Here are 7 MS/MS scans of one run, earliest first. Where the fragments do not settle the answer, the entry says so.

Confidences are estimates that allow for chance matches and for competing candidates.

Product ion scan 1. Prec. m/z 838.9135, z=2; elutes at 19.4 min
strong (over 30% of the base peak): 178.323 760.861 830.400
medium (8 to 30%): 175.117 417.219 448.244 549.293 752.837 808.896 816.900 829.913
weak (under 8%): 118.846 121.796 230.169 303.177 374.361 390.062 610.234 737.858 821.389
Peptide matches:
#1 (+229.16)-SMTPAEREENQR, 0.70
#2 other, 0.30
Precursor neutral mass: 1675.812 Da
Annotation: 175.117: y1 | 303.177: y2 | 417.219: y3 | 448.244: b2 | 549.293: b3 | 829.913: p-H2O^2+ | 830.400: p-NH3^2+ | 230.169: tag ion

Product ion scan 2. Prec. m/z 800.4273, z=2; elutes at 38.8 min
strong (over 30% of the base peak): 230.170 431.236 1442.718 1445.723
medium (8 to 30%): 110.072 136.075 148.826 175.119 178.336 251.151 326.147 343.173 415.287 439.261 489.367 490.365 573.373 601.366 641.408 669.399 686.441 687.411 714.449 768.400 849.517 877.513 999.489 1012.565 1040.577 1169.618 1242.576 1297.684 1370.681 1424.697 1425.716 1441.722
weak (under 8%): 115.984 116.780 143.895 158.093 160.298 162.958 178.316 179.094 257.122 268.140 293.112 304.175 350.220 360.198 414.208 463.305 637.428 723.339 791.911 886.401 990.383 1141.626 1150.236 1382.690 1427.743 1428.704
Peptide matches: not identified
Precursor neutral mass: 1598.840 Da

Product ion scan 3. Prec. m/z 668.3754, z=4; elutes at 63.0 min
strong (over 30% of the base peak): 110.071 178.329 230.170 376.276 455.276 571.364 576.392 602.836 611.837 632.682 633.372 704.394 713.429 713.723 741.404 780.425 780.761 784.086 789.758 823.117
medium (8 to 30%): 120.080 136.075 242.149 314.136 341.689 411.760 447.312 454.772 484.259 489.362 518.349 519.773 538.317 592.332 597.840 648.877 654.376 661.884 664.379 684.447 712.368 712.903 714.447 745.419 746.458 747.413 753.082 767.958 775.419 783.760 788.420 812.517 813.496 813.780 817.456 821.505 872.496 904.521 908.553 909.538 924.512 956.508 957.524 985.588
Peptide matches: unknown
Precursor neutral mass: 2669.472 Da

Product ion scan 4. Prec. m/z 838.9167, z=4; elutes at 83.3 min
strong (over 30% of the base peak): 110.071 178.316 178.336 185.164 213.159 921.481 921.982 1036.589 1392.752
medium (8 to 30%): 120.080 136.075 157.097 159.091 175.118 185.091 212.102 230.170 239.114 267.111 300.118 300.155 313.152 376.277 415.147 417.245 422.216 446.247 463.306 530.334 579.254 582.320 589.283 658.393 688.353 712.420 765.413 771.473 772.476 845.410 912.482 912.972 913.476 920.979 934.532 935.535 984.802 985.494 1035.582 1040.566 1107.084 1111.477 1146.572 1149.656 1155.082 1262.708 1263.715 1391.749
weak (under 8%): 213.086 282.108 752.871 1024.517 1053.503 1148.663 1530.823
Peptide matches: no reliable match
Precursor neutral mass: 3351.638 Da

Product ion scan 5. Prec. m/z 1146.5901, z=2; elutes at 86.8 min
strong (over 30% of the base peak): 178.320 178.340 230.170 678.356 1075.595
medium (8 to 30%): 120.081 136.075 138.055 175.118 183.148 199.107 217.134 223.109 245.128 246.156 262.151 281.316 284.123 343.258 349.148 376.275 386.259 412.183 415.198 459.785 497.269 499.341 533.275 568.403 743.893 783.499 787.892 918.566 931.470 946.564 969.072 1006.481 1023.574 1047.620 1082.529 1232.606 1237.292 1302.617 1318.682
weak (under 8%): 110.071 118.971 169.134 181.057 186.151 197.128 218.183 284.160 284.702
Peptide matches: not identified
Precursor neutral mass: 2291.166 Da

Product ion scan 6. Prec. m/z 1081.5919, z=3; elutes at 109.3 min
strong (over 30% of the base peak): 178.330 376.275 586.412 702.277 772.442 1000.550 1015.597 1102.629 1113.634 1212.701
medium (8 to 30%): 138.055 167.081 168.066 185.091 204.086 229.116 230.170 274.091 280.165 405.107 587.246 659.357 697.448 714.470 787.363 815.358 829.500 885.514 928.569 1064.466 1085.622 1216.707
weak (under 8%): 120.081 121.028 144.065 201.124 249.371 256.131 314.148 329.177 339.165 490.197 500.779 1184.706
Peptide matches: unidentified
Precursor neutral mass: 3241.754 Da
Some peaks fit a peptide that may have been co-isolated: (+229.16)-NLSDLIDLVPSLC(+57.02)EDLLSSVDQPLK(+229.16) (3+), giving 376.275: y1 | 586.412: y3 | 659.357: b4 | 714.470: y4 | 772.442: b5 | 829.500: y5 | 928.569: y6 | 1000.550: b7 | 1015.597: y7 | 1102.629: y8 | 1113.634: b8 | 1212.701: b9

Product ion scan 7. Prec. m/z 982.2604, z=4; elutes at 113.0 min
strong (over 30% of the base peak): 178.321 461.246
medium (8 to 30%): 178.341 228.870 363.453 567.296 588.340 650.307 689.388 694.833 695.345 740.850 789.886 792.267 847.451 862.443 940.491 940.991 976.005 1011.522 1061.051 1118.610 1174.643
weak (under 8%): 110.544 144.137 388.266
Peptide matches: unidentified
Precursor neutral mass: 3925.012 Da

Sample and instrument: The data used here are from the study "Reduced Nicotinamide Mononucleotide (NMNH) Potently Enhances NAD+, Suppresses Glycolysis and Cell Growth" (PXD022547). Taxonomy: Homo sapiens. Conditions of this sample: material: cultured cells. Proteins were subjected to digestion with trypsin. The instrument in this experiment was Orbitrap Fusion Lumos; ions were fragmented by HCD.